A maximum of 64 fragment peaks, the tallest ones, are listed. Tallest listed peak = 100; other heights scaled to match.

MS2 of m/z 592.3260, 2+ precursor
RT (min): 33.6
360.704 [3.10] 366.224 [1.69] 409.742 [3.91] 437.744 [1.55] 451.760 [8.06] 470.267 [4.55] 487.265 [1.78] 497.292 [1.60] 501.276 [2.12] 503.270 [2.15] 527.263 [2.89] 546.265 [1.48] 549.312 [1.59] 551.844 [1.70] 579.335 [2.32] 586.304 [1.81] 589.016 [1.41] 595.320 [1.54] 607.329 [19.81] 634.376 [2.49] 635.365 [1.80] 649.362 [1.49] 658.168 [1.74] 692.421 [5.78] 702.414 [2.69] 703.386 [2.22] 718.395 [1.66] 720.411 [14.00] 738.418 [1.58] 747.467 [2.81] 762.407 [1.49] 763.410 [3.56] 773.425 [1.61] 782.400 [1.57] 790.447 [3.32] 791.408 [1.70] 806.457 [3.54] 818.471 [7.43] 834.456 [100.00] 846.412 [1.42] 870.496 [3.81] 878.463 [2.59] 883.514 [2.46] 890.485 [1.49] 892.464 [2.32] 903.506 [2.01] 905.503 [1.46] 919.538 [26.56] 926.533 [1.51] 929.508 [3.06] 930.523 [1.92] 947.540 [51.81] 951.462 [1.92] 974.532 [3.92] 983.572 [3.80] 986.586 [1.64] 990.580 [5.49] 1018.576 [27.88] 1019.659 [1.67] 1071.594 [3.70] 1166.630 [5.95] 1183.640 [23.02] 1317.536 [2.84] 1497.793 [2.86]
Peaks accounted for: 870.50 y7+; 983.57 y8+; 470.27 b4+; 607.33 b5+; 720.41 b6+; 360.70 b6++; 834.46 b7+; 947.54 b8+; 1018.58 b9+; 703.39 b6-NH3+; 930.52 b8-NH3+; 501.28 b9-NH3++; 579.34 a5+; 692.42 a6+; 806.46 a7+; 919.54 a8+; 990.58 a9+; 1183.64 parent+
Sequences that fit:
1. AELRHLNLAF (secure, 99%)
PTMs: none; Chemical formula: C54H86N16O14; Precursor error: -11.4 ppm; Share of listed intensity explained: 73%; Bonds covered: 8 of 9; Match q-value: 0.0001; Protein: Transforming growth factor beta activator LRRC33 (NRROS, Q86YC3); Location: 205-214; Taxon: Homo sapiens; Measured neutral mass: 1182.637 Da; Order taken from the database: A1-E2

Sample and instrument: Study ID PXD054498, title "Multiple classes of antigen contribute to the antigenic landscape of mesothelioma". Taxonomy: Homo sapiens. The experiment did not involve protease digestion of the sample. Measurements were performed with Bruker Daltonics timsTOF series as the instrument.